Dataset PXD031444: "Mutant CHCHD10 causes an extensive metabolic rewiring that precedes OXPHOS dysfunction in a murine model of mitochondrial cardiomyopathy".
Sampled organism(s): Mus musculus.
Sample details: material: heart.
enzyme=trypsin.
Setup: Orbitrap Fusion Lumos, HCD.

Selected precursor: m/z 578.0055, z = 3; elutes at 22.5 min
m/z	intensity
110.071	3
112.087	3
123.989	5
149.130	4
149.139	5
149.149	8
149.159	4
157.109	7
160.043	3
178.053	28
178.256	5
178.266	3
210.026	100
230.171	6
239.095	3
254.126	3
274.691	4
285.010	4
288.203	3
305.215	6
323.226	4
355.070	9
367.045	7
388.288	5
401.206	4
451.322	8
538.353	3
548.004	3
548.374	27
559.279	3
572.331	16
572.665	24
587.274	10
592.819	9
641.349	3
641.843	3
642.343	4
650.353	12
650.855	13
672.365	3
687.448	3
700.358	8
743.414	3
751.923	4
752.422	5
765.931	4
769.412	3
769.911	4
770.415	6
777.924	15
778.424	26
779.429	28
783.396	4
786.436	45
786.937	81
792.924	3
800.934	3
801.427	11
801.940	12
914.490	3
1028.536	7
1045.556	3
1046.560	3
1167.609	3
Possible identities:
1. RGC[+57.0215]GGVITLNRPK[+304.2071] - 99%
Modifications: carbamidomethylation on C3 and a TMTpro tag on K13
Error: +2.8 ppm
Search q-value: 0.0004
Protein match: 3-hydroxyisobutyryl-CoA hydrolase, mitochondrial (Hibch, Q8QZS1)
Protein positions: 42-54
Measured neutral mass: 1730.995 Da
Order taken from the database: R1-V6
Peak identities:
mz,ion
112.087,imm. R-NH3
274.691,y2^2
305.215,intact tag
401.206,b8^2
451.322,y1
548.374,y2
559.279,a6
572.331,parent-NH3^3
572.665,parent-NH3^3 13C
587.274,b6
592.819,b11^2
641.349,b12^2
672.365,a7
687.448,y3-NH3
700.358,b7
783.396,b8-H2O
914.490,b9
1028.536,b10
1167.609,b11-NH3